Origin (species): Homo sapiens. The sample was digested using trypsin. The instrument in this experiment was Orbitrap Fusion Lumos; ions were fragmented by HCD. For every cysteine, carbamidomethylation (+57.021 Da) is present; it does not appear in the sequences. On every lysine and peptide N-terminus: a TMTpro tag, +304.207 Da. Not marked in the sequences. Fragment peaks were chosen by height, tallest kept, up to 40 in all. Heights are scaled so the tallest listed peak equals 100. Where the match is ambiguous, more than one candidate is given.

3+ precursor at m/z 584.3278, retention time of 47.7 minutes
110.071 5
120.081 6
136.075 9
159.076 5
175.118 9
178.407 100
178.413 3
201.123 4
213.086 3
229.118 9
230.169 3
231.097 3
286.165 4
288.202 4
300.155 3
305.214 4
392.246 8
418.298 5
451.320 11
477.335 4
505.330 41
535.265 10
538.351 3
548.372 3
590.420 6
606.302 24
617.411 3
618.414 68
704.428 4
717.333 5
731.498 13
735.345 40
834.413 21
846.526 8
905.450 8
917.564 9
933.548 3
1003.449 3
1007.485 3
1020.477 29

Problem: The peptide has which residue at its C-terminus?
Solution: Arginine (R).

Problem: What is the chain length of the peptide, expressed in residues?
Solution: 13 residues in total.

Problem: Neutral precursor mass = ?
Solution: Mass (neutral) 1749.962 Da, computed as (m/z − 1.00728) × 3.

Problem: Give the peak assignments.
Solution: y1 (175.118) | y2 (288.202) | y4 (535.265) | y5 (606.302) | y6 (735.345) | y7 (834.413) | y8 (905.450) | y9 (1020.477) | b1 (392.246) | b2 (505.330) | b3 (618.414) | b4 (731.498) | b5 (846.526) | b6 (917.564) | y6-18 (717.333) | y9-17 (1003.449) | a2 (477.335) | a3 (590.420) | internal AS (159.076) | internal IN[Deamidated]-28 (201.123) | internal IN[Deamidated] (229.118) | internal IN[Deamidated]A (300.155) | tag ion (305.214)

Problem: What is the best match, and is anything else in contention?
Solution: SLLIN[Deamidated]AVEASCIR - 0.99

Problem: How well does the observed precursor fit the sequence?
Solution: Since the calculated m/z is 584.3279, the error works out to -0.2 ppm.